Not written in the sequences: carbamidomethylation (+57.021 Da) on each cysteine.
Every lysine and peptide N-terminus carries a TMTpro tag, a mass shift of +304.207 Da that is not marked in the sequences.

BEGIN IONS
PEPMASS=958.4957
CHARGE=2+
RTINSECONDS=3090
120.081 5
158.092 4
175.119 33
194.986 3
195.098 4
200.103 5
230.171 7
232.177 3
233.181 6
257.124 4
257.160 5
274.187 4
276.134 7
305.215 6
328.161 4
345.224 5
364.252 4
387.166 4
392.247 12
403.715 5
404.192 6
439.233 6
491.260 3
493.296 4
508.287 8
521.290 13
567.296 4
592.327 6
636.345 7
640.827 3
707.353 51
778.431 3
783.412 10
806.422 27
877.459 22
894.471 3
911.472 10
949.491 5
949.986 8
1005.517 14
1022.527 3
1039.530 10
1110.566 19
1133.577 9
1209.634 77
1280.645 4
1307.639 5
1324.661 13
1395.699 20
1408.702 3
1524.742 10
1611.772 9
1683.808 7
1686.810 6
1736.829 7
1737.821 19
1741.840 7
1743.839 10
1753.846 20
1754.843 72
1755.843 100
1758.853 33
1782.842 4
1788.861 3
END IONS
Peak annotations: y10 (1209.63), b4 (707.35), y1 (175.12), b5 (806.42), b6 (877.46), y12 (1395.70), y9 (1110.57), b7 (1005.52), b2 (521.29), y11 (1324.66), b1 (392.25), y7 (911.47), y8 (1039.53), y6 (783.41), y13 (1524.74), b8 (1133.58), y4 (508.29), prec-NH3++ (949.99), y5 (636.35), int. QF (276.13), tag ion (305.22), b3 (592.33), int. QQF (404.19), y3 (345.22), y2-NH3 (257.16), y11-NH3 (1307.64), immonium F (120.08), prec-H2O++ (949.49), int. AQ (200.10), b9 (1280.65), int. QQ (257.12), a2 (493.30), y2 (274.19), y1-NH3 (158.09), int. AQQ (328.16), a1 (364.25), a5 (778.43), b10 (1408.70), y4-NH3 (491.26)
Hits:
1. SEADVAQQFQYAVR (secure, 99%)
Modified residues: only the fixed ones
Monoisotopic mass: 1914.9760 Da
Mass error: +0.4 ppm
Explained intensity: 57%
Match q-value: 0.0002
From protein: Gamma-tubulin complex component 3 (TUBGCP3, Q96CW5)
Protein positions: 24-37
Residues whose order the peaks leave open: none

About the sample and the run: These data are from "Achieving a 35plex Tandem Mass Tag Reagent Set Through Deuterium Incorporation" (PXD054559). Sample source (organism): Homo sapiens. Sample details: material: cells. The protease used was trypsin. Fragmented using HCD.